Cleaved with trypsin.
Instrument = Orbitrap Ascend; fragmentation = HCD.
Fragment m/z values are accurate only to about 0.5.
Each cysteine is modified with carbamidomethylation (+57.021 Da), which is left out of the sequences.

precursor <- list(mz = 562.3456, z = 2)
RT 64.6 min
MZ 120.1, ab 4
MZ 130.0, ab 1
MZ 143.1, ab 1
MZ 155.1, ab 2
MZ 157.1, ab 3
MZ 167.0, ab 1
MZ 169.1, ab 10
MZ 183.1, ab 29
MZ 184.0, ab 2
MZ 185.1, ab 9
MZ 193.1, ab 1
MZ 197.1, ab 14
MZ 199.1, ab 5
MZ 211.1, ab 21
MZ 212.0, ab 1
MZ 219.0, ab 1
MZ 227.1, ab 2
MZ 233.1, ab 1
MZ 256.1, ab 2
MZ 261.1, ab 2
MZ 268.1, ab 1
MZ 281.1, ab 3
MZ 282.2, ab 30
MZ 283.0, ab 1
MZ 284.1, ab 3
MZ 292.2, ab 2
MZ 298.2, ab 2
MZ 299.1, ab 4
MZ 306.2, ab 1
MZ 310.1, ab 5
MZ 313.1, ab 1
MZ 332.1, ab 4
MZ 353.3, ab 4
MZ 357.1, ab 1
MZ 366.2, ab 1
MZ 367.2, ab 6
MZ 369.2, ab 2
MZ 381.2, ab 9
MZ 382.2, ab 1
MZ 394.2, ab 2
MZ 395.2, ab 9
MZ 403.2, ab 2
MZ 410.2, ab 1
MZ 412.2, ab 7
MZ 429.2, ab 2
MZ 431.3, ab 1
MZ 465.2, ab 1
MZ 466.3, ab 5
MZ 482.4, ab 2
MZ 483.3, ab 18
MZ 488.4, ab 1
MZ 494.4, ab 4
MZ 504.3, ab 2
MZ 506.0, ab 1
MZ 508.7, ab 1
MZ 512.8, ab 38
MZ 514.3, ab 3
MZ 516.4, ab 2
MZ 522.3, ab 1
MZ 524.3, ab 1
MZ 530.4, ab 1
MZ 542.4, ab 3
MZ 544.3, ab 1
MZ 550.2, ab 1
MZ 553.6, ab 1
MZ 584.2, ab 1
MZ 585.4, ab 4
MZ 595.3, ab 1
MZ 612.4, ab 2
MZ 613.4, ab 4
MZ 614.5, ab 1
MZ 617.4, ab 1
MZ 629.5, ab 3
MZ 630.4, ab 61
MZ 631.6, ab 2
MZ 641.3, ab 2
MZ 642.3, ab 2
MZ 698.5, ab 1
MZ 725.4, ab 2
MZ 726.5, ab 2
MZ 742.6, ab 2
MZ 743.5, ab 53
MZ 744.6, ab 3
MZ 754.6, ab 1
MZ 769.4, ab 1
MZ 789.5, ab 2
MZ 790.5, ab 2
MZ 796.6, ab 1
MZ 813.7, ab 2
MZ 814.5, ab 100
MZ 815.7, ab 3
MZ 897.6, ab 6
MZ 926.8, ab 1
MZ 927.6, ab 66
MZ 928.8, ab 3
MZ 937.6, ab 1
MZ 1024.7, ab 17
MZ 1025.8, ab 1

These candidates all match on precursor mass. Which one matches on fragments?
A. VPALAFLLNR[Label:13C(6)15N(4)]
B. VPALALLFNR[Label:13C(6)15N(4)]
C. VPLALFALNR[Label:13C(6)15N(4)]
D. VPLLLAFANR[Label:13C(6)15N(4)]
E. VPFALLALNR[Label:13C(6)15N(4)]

C

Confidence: 99%
Ions assigned: 185.1 y1 | 299.1 y2 | 412.2 y3 | 483.3 y4 | 630.4 y5 | 743.5 y6 | 814.5 y7 | 927.6 y8 | 1024.7 y9 | 512.8 y9++ | 197.1 b2 | 310.1 b3 | 381.2 b4 | 494.4 b5 | 281.1 y2-H2O | 395.2 y3-NH3 | 612.4 y5-H2O | 169.1 a2 | 282.2 a3 | 353.3 a4 | 120.1 immonium F | 382.2 b4 iso1 | 631.6 y5 iso1 | 744.6 y6 iso1 | 815.7 y7 iso1 | 928.8 y8 iso1 | 1025.8 y9 iso1